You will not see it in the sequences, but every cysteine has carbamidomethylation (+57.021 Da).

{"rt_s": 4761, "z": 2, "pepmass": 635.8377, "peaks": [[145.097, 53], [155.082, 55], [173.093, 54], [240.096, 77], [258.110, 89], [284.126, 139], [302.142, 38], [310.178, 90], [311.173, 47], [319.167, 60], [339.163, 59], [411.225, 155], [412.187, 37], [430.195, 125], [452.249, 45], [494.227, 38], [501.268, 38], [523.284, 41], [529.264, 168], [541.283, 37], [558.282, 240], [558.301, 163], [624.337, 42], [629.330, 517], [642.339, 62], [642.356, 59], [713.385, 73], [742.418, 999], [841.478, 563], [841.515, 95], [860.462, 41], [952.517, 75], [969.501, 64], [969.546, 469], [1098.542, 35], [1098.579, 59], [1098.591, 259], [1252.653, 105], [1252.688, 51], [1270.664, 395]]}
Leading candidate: ATEQVLAFTYK
Match probability: 99%
Elemental formula: C59H91N13O18; Monoisotopic mass: 1269.6605 Da; Precursor mass error: +0.3 ppm; Explained intensity: 71%; Backbone bonds with an ion: 8 of 10; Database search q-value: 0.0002; Protein: Fructose-bisphosphate aldolase (D915_010447, A0A4E0RVU3)
Explained peaks: a2 145.10, b2-H2O 155.08, b2 173.09, EQ internal 258.11, b3-H2O 284.13, b3 302.14, y2 310.18, y3 411.23, b4-H2O 412.19, b4 430.20, a5 501.27, b5 529.26, y9-NH3 2+ 541.28, y4 558.30, b6-H2O 624.34, y5 629.33, b6 642.34, b7 713.39, y6 742.42, y7 841.48, b8 860.46, y8-NH3 952.52, y8 969.55, y9 1098.58

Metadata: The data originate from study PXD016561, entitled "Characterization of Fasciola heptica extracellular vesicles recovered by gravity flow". The biological material was derived from Fasciola hepatica. Experimental condition: material: extracellular vesicles from excretory-secretory products; time: adult stage, 5 h culture; extract: gravity flow dialysis isolation. Proteins were subjected to digestion with trypsin.